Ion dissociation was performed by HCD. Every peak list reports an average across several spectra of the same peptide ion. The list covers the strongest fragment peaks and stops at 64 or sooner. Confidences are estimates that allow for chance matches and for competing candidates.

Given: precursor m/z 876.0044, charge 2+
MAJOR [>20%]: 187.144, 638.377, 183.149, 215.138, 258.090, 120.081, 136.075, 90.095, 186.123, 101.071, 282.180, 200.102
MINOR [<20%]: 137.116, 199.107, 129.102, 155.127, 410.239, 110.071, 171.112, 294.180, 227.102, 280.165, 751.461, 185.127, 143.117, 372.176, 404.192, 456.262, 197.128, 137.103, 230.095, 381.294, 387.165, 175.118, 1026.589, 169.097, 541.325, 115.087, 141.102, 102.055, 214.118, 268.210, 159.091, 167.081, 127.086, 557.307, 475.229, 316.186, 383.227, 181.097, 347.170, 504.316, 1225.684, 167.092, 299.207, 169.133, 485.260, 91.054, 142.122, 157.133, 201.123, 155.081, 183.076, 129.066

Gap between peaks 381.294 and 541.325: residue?
Gap 160.031: cysteine (C) with carbamidomethylation, residue mass 160.031.

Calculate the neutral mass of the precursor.
Take the m/z, subtract 1.00728, multiply what remains by 2, and you get 1749.994 Da.

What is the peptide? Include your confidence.
TITPIAQFQIPC[Carbamidomethyl]LIK[Label:13C(6)15N(2)] 99%

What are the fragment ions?
101.071 (Imm-Q); 120.081 (Imm-F); 137.116 (y1-18); 155.127 (y1); 187.144 (a2); 197.128 (b2-18); 215.138 (b2); 268.210 (y2); 282.180 (PIA internal); 316.186 (b3); 347.170 (AQF internal); 381.294 (y3); 383.227 (TPIA internal); 404.192 (QFQ internal); 410.239 (PIAQ internal); 475.229 (AQFQ internal); 541.325 (y4); 557.307 (PIAQF internal); 638.377 (y5); 751.461 (y6); 1026.589 (y8); 1225.684 (y10)

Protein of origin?
Bifunctional aspartokinase/homoserine dehydrogenase 1 (thrA, P00561), residues 269 to 283.